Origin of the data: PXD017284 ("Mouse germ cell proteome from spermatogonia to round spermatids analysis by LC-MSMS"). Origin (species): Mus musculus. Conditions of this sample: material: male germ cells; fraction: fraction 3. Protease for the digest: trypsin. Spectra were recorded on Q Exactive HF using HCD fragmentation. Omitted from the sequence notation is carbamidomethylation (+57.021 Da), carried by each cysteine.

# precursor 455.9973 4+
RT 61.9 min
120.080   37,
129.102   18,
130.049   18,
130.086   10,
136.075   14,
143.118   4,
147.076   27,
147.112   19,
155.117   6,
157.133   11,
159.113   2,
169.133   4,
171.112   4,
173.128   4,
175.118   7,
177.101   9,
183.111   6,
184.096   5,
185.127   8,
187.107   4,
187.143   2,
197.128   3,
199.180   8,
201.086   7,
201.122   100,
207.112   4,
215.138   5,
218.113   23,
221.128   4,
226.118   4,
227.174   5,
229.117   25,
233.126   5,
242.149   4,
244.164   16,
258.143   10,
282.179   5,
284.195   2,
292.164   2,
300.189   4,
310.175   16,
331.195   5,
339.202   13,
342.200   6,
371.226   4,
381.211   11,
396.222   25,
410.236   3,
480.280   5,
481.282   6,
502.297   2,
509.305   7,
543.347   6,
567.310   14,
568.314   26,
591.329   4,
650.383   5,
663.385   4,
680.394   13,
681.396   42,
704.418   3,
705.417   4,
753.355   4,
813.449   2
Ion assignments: 120.080 immonium F, 147.112 y1, 129.102 y1-H2O, 244.164 y2, 136.075 immonium Y, 130.086 y1-NH3, 543.347 y5, 331.195 y3, 753.355 b6, 292.164 b2
Best candidate: KYEQGFITDPVVLSPK
Match probability: 90%
Close rivals: nothing close
Modifications: none | Elemental formula: C85H133N19O25 | Share of listed intensity explained: 19% | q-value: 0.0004 | Protein: Inosine-5'-monophosphate dehydrogenase 2 (Impdh2, P24547) | Position in protein: 109-124 | Taxon: Mus musculus | Observed mass: 1819.960 Da | Order taken from the database: K1-Y2, E3-F6, I7-V11, V12-L13